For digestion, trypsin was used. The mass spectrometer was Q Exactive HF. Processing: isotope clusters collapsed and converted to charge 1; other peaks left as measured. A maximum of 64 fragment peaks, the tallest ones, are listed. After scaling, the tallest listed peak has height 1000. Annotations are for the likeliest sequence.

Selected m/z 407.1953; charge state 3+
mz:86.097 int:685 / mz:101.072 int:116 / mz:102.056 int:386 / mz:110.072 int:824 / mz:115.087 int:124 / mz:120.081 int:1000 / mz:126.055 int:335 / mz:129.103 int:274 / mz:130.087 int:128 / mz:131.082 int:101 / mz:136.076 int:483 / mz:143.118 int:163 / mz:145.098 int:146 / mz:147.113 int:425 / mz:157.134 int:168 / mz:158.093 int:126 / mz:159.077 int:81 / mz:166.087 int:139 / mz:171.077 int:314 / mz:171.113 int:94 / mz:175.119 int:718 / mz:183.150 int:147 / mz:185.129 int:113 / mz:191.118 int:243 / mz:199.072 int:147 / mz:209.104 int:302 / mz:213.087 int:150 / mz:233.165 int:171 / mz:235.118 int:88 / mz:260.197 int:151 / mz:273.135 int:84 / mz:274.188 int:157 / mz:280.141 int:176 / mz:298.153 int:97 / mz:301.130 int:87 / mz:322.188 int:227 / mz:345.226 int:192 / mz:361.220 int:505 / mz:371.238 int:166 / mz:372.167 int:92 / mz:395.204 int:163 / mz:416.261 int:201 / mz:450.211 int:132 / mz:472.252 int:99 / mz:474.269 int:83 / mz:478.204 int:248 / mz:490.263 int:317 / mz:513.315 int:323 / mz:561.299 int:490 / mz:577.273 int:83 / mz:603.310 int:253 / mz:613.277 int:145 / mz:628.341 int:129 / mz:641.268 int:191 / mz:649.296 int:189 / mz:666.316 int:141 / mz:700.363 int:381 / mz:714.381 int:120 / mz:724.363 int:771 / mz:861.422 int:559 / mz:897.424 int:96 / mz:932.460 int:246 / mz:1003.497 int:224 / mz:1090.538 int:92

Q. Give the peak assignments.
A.
  110.072 Imm-H
  724.363 y6
  175.119 y1
  861.422 y7
  361.220 y3
  561.299 y5
  136.076 Imm-Y
  102.056 a1
  490.263 y4
  209.104 int AH
  478.204 b5-18
  932.460 y8
  1003.497 y9
  641.268 b6-18
  280.141 int AAH
  274.188 y2
  199.072 b2-18
  158.093 y1-17
  131.082 int SA-28
  472.252 y4-18
  372.167 int AHY
  1090.538 y10
  301.130 int HY
  273.135 int HY-28
  159.077 int SA

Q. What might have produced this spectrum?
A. ESAAHYAESVR (almost certain)

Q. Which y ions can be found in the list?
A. y1, y2, y3, y4, y5, y6, y7, y8, y9 and y10.